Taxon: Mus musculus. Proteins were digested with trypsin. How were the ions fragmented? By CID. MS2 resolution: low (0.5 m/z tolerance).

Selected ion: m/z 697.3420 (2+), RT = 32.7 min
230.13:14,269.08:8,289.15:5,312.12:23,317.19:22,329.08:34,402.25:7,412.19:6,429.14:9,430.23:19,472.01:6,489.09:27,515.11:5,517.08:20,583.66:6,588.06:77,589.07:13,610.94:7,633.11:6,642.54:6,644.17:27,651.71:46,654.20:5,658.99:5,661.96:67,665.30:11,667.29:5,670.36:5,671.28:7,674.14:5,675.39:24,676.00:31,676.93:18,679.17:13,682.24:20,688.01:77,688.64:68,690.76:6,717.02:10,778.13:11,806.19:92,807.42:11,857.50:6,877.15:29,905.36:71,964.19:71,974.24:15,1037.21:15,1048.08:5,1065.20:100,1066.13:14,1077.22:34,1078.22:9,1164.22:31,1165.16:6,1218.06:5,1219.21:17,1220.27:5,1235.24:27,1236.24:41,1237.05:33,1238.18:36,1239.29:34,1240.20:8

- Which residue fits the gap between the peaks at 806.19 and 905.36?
  Gap of 99.17 observed, consistent with residue mass 99.07 for valine (V).

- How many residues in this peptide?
  Length: 10 residues.

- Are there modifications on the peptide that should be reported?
  Yes, this peptide carries a TMT 6/10/11-plex tag on the N-terminus, carbamidomethylation on C4 and carbamidomethylation on C7.

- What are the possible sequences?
  [+229.1629]-SLSC[+57.0215]EVC[+57.0215]PGR (prob. 99%)

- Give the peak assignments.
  {"329.08": "y(3)", "588.06": "y(5)", "717.02": "y(6)", "877.15": "y(7)", "964.19": "y(8)", "1077.22": "y(9)", "317.19": "b(1)", "430.23": "b(2)", "517.08": "b(3)", "806.19": "b(5)", "905.36": "b(6)", "1065.20": "b(7)", "1219.21": "b(9)", "312.12": "y(3)-17", "472.01": "y(4)-17", "412.19": "b(2)-18", "658.99": "b(4)-18", "289.15": "a(1)", "402.25": "a(2)", "778.13": "a(5)", "1037.21": "a(7)", "489.09": "y(4) or a(3)", "688.01": "precursor-18(2+)", "589.07": "y(5) 13C", "1066.13": "b(7) 13C", "1078.22": "y(9) 13C", "1220.27": "b(9) 13C"}

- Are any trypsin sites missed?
  Missed sites: 0.

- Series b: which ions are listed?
  b1, b2, b3, b5, b6, b7 and b9.

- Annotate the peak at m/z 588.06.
  The peak at m/z 588.06 is assigned to y(5), which represents the last 5 residues (VCPGR), charge 1+.

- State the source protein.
  Folliculin (Flcn, Q8QZS3), residues 128 to 137.